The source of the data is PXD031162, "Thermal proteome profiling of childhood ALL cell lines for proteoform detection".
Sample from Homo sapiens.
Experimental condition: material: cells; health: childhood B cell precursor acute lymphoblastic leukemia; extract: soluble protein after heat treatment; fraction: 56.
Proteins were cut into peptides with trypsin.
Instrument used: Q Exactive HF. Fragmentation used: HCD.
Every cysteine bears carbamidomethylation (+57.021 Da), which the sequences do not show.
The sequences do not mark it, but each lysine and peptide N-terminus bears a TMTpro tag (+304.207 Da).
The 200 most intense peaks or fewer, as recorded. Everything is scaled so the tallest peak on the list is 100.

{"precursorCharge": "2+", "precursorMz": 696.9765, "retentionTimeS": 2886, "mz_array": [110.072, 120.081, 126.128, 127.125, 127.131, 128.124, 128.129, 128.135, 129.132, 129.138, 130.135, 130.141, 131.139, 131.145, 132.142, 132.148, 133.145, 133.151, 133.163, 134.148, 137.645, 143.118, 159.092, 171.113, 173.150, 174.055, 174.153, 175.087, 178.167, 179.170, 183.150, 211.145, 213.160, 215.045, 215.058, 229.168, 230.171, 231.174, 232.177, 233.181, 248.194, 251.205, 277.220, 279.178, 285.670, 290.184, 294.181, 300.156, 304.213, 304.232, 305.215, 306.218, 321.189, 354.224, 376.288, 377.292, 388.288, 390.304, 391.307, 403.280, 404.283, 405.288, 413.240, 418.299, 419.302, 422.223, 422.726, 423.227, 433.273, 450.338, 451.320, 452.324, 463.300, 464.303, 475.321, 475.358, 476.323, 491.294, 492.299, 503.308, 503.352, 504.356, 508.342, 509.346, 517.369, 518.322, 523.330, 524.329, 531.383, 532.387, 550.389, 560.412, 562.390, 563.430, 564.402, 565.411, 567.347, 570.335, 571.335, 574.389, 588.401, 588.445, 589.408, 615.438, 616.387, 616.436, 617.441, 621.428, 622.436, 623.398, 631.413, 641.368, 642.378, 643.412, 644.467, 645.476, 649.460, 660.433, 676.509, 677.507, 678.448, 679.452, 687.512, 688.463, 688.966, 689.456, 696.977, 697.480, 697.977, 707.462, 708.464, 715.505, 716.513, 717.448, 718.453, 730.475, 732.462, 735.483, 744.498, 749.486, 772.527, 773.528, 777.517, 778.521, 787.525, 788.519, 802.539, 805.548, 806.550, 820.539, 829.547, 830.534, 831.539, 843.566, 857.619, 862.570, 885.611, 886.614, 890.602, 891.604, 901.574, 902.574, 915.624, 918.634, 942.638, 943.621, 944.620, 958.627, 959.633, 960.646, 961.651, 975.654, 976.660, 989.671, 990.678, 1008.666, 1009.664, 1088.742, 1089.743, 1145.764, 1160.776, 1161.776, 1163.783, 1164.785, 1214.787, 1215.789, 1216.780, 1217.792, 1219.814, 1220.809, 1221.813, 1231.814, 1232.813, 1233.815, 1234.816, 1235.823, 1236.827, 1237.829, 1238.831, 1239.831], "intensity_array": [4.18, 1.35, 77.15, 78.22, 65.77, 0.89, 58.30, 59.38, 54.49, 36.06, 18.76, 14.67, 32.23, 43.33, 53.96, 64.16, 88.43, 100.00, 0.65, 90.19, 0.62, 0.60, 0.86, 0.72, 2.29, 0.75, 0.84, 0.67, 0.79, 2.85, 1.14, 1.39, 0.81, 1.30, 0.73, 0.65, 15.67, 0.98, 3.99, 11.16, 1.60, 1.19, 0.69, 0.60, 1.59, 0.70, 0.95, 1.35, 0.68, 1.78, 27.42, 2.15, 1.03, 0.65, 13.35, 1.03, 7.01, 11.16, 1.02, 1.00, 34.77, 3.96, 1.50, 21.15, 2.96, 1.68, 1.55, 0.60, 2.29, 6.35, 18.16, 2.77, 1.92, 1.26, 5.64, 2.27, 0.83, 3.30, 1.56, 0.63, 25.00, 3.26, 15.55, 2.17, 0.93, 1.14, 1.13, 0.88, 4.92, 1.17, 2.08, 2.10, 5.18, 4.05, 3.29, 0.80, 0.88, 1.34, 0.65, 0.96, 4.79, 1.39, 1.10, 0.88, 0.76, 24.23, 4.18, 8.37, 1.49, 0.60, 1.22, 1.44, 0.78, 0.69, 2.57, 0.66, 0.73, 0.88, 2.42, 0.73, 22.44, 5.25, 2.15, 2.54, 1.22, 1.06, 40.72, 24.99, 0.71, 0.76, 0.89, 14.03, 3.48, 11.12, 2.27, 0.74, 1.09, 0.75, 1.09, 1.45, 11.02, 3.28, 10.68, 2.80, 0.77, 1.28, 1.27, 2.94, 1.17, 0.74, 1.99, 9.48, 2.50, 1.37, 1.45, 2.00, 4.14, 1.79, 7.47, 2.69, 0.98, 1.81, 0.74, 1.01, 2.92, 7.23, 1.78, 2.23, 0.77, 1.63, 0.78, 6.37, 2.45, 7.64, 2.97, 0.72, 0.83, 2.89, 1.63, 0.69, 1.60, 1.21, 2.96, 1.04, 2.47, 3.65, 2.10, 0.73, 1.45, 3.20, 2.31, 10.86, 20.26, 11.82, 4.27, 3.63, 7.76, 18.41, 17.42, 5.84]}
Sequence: VVLVGLGK, 99%
Modified residues: only the fixed ones | Intensity explained: 77% | Source protein: Cytosol aminopeptidase (LAP3, P28838) | Protein positions: 96-103 | Organism: Homo sapiens | Termini: one end was not made by the enzyme | Order not fixed by the main ion series: none
Matched peaks: 126.13 is reporter ion, 127.13 is reporter ion, 127.13 is reporter ion, 128.12 is reporter ion, 128.13 is reporter ion, 128.14 is reporter ion, 129.13 is reporter ion, 129.14 is reporter ion, 130.14 is reporter ion, 130.14 is reporter ion, 131.14 is reporter ion, 131.15 is reporter ion, 132.14 is reporter ion, 132.15 is reporter ion, 133.15 is reporter ion, 133.15 is reporter ion, 134.15 is reporter ion, 143.12 is internal GL-CO, 171.11 is internal GL, 213.16 is internal VL, 305.22 is whole tag, 306.22 is whole tag 13C, 376.29 is a1, 377.29 is a1 13C, 404.28 is b1, 405.29 is b1 13C, 451.32 is y1, 452.32 is y1 13C, 475.36 is a2, 503.35 is b2, 504.36 is b2 13C, 508.34 is y2, 509.35 is y2 13C, 588.45 is a3, 616.44 is b3, 617.44 is b3 13C, 621.43 is y3, 622.44 is y3 13C, 660.43 is y4-H2O, 678.45 is y4, 679.45 is y4 13C, 687.51 is a4, 688.46 is parent-NH3++, 688.97 is parent-NH3++ 13C, 696.98 is parent++, 697.48 is parent++ 13C, 697.98 is parent++ 13C2, 715.51 is b4, 716.51 is b4 13C, 772.53 is b5, 773.53 is b5 13C, 777.52 is y5, 778.52 is y5 13C, 857.62 is a6, 885.61 is b6, 886.61 is b6 13C, 890.60 is y6, 891.60 is y6 13C, 942.64 is b7, 989.67 is y7, 990.68 is y7 13C